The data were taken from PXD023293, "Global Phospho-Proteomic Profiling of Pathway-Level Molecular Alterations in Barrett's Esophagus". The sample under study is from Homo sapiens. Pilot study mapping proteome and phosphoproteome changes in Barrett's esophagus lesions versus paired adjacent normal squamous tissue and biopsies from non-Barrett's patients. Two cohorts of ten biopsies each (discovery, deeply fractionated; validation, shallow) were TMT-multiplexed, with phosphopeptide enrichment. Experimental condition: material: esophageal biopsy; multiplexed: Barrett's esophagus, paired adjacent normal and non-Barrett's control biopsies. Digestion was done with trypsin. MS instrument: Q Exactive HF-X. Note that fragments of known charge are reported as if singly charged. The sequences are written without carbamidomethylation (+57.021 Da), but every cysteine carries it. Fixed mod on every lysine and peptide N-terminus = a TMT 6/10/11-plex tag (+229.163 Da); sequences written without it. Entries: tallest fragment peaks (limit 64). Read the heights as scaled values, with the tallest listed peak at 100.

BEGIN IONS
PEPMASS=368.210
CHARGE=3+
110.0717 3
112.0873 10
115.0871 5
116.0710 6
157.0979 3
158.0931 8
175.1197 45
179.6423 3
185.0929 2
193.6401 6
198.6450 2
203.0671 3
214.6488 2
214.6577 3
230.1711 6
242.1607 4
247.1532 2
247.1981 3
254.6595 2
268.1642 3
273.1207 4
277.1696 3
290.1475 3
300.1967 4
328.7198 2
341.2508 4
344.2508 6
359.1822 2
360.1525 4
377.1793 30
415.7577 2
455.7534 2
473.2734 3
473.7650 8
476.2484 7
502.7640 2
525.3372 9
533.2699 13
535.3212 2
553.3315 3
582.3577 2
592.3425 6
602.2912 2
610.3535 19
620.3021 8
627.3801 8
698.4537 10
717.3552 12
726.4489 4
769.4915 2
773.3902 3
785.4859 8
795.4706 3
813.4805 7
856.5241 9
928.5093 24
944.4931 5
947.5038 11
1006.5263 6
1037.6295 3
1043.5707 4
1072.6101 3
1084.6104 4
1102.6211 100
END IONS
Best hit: RPSGVSN(+0.98)R
Probability: 99%
Other possibilities: nothing close
PTMs: deamidation on N7 | Explained intensity: 72% | Backbone bonds with an ion: 7 of 7
Marked peaks: imm(R-NH3) at 112.0873, int(GV) at 157.0979, y1-NH3 at 158.0931, y1 at 175.1197, int(PS) at 185.0929, b1++ at 193.6401, int(SN(+0.98)) at 203.0671, tag ion at 230.1711, y2-NH3 at 273.1207, b3-NH3++ at 277.1696, y2 at 290.1475, y7++ at 359.1822, y3-NH3 at 360.1525, y3 at 377.1793, b7-H2O++ at 455.7534, y4 at 476.2484, y5 at 533.2699, b3-NH3 at 553.3315, y6-H2O at 602.2912, b4-NH3 at 610.3535, y6 at 620.3021, b4 at 627.3801, a5 at 698.4537, y7 at 717.3552, b5 at 726.4489, a6 at 785.4859, b6-H2O at 795.4706, b6 at 813.4805, b7 at 928.5093, precursor at 1102.6211